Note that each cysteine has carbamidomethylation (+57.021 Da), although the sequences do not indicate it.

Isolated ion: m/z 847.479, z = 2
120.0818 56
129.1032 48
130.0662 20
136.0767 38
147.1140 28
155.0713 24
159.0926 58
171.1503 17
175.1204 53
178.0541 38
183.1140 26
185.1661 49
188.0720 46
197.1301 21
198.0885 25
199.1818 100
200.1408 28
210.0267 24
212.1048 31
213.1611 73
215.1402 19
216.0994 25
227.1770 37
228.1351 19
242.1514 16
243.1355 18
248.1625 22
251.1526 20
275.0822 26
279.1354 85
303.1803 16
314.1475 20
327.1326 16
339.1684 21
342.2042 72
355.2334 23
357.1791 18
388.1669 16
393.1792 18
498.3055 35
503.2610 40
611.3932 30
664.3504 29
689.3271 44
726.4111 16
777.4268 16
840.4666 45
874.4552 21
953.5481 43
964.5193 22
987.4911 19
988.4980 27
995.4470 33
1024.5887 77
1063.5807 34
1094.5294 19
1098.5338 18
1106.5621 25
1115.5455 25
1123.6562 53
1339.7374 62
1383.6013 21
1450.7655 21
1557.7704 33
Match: LIQSEVALNDLHLTK - very high
Calculated monoisotopic mass: 1692.9410 Da; Share of listed intensity explained: 29%; Bond coverage: 10 of 14; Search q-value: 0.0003; From protein: Thyroid receptor-interacting protein 11 (TRIP11, Q15643); Taxon: Homo sapiens; Neutral mass: 1692.943 Da
Ion assignments: 129.1032: y1-H2O; 147.1140: y1; 199.1818: a2; 227.1770: b2; 248.1625: y2; 355.2334: b3; 498.3055: y4; 611.3932: y5; 840.4666: y7; 953.5481: y8; 1024.5887: y9; 1123.6562: y10; 1339.7374: y12; 1450.7655: y13-NH3

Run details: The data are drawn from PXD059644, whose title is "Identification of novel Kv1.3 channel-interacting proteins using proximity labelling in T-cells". The sample material stems from Homo sapiens. Sample details: strain: Jurkat clone E6-1; material: cells; medium: RPMI-1640 with 10% FBS. The peptides come from proteins digested with trypsin. Instrument for these spectra: Q Exactive. Where isotope peaks gave a fragment's charge, it was converted to its singly charged m/z.